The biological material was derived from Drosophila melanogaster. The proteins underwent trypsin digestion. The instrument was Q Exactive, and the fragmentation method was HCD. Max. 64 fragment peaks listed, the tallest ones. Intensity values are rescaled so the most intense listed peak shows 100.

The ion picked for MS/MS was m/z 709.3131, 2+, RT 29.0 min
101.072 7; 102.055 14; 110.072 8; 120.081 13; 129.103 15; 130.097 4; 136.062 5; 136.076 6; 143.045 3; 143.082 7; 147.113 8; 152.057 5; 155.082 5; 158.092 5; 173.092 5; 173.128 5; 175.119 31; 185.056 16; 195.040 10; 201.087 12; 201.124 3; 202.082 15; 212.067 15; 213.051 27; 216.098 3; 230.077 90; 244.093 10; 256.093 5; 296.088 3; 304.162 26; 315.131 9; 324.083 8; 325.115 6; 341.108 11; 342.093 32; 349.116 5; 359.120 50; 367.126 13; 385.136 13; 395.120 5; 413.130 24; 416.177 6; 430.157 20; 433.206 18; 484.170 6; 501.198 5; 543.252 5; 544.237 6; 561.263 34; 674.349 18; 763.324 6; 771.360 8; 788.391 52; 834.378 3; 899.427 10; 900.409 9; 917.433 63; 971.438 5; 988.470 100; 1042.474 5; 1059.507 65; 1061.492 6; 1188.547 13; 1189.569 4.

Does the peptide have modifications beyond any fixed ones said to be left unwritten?
No, nothing to report.

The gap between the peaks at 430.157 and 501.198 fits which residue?
The observed gap, 71.041, agrees with the residue mass of alanine (A), 71.037.

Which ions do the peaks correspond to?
{"175.119": "y1", "304.162": "y2", "433.206": "y3", "561.263": "y4", "674.349": "y5", "788.391": "y6", "917.433": "y7", "988.470": "y8", "1059.507": "y9", "1188.547": "y10", "230.077": "b2", "359.120": "b3", "430.157": "b4", "501.198": "b5", "158.092": "y1-NH3", "416.177": "y3-NH3", "543.252": "y4-H2O", "544.237": "y4-NH3", "771.360": "y6-NH3", "899.427": "y7-H2O", "900.409": "y7-NH3", "971.438": "y8-NH3", "1042.474": "y9-NH3", "212.067": "b2-H2O", "213.051": "b2-NH3", "341.108": "b3-H2O", "342.093": "b3-NH3", "413.130": "b4-NH3", "484.170": "b5-NH3", "202.082": "a2", "143.082": "internal AA", "173.092": "internal EA-CO", "201.087": "internal EA", "216.098": "internal NE-CO", "244.093": "internal NE", "315.131": "internal NEA", "101.072": "imm(Q)", "102.055": "imm(E)"}

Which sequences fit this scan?
#1 DNEAAENIQEER (prob. 99%)

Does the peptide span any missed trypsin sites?
There are none.

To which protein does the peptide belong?
AT02057p (Sgip1, Q6AWD5), residues 570 to 581.

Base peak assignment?
The peak at m/z 988.470 is y8: the last 8 residues (AENIQEER), charge 1+.

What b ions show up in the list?
b2, b3, b4 and b5.